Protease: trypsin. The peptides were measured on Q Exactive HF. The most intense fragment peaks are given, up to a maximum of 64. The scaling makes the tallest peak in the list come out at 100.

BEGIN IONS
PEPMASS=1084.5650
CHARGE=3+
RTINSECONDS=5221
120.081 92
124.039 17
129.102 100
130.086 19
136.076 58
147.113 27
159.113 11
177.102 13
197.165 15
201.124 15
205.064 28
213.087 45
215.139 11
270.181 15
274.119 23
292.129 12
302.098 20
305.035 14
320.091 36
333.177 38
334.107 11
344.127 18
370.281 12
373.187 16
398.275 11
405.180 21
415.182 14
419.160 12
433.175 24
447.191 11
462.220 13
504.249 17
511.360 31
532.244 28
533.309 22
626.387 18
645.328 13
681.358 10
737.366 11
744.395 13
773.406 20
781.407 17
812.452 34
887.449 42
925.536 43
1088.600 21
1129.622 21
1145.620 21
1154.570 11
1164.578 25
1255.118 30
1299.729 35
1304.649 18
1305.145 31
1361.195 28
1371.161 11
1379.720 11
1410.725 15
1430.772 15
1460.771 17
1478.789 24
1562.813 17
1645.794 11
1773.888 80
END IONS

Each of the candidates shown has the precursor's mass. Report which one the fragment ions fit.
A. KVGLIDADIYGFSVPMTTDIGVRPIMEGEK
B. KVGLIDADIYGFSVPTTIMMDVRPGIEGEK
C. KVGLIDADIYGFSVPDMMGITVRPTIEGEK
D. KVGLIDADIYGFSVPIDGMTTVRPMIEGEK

Answer: C, KVGLIDADIYGFSVPDMMGITVRPTIEGEK.

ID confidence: 99%
Annotated peaks:
| m/z | ion |
|---|---|
| 120.081 | imm F |
| 129.102 | y1-H2O |
| 130.086 | y1-NH3 |
| 136.076 | imm Y |
| 147.113 | y1 |
| 201.124 | internal TV |
| 213.087 | internal PD |
| 215.139 | internal IT |
| 270.181 | internal VGL |
| 274.119 | internal GFS-H2O |
| 292.129 | internal GFS |
| 302.098 | internal DAD |
| 333.177 | y3 |
| 344.127 | internal PDM |
| 370.281 | a4 |
| 398.275 | b4 |
| 415.182 | internal IDAD |
| 462.220 | y4 |
| 511.360 | b5 |
| 626.387 | b6 |
| 681.358 | b13-H2O(2+) |
| 773.406 | y7 |
| 781.407 | y14(2+) |
| 812.452 | b8 |
| 887.449 | y16(2+) |
| 925.536 | b9 |
| 1088.600 | b10 |
| 1129.622 | y10 |
| 1145.620 | b11 |
| 1299.729 | y12 |
| 1304.649 | y24-H2O(2+) |
| 1305.145 | y24-NH3(2+) |
| 1371.161 | y25(2+) |
| 1379.720 | b13 |
| 1430.772 | y13 |
| 1460.771 | b14-H2O |
| 1478.789 | b14 |
| 1773.888 | y16 |